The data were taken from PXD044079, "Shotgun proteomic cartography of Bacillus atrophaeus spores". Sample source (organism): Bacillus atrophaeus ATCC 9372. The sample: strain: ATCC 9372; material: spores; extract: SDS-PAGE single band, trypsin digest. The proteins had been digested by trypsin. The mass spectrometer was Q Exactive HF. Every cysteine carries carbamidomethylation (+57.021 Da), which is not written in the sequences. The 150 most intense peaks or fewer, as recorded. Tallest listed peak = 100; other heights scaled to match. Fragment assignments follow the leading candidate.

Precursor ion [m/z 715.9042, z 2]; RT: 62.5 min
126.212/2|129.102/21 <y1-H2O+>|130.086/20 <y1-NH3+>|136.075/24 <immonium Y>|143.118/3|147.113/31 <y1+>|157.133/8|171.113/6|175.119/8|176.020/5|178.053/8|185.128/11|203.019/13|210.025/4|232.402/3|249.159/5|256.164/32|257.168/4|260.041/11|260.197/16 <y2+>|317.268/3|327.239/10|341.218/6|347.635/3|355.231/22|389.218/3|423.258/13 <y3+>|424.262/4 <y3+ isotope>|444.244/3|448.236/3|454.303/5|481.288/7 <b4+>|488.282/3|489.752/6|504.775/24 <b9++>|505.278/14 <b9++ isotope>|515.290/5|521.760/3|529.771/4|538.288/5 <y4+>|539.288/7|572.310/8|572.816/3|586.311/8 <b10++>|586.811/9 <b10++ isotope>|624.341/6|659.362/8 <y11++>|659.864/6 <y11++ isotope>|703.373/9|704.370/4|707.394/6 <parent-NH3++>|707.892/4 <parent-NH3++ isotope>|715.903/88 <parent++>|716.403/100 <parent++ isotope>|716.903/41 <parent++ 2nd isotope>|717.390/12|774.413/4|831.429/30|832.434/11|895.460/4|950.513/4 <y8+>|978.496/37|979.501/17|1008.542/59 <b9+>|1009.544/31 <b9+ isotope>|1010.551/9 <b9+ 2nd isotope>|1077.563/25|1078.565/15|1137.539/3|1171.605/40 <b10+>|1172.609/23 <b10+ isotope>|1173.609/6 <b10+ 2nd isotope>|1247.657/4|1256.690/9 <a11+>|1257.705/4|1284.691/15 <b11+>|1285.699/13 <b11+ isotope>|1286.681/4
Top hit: LPNRPTTLDYIK (prob. 99%)
Formula: C65H107N17O19
Mass error: +0.7 ppm
Share of listed intensity explained: 62%
Cleavages seen: 6 of 11
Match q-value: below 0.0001
Protein: Acetyl-coenzyme A carboxylase carboxyl transferase subunit alpha (accA, A0ABM5LZV7)
Protein positions: 65-76
Species: Bacillus atrophaeus
Apparently also in the isolation window: AIAVVFGASTPKDR/2 at m/z 716.40, with y1+ 175.119, b2+ 185.128, b3+ 256.164, b4+ 355.231, b5+ 454.303, y4+ 515.290, y6+ 703.373, y7+ 774.413, y8+ 831.429, y9+ 978.496, y10+ 1077.563